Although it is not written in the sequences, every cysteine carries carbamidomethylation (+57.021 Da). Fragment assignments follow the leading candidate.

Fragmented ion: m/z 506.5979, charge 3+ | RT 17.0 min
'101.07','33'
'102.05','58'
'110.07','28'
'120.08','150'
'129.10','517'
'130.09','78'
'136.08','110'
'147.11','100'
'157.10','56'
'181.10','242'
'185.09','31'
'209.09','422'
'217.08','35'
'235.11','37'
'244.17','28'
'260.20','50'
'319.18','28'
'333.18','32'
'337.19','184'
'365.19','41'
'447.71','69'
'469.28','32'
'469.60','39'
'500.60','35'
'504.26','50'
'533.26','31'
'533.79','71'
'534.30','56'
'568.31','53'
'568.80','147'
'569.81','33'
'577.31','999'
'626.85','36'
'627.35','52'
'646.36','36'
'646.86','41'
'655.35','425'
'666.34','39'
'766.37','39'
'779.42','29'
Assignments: 577.31 is y9^2; 129.10 is y1-H2O; 655.35 is y11^2; 209.09 is b2; 181.10 is a2; 337.19 is a4; 568.80 is y9-NH3^2; 147.11 is y1; 130.09 is y1-NH3; 533.79 is y8^2; 102.05 is imm E; 157.10 is internal-GV; 568.31 is y9-H2O^2; 627.35 is y10^2 13C; 260.20 is y2; 365.19 is b4; 626.85 is y10^2; 217.08 is internal-SE; 500.60 is precursor-H2O^3; 101.07 is imm Q; 469.28 is y7^2; 110.07 is imm H
Peptide call: [Gln->pyro-Glu]-QPGVSEQQRHQLK
How sure: 99%
Modifications: cyclisation to pyroglutamate on the N-terminus; Elemental formula: C64H104N22O21; Error: -1.8 ppm; Share of listed intensity explained: 81%; Order not fixed by the main ion series: Q1-P2, Q7-Q11

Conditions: Sample organism: Homo sapiens. The digestion used trypsin. Fragment ions were generated by HCD.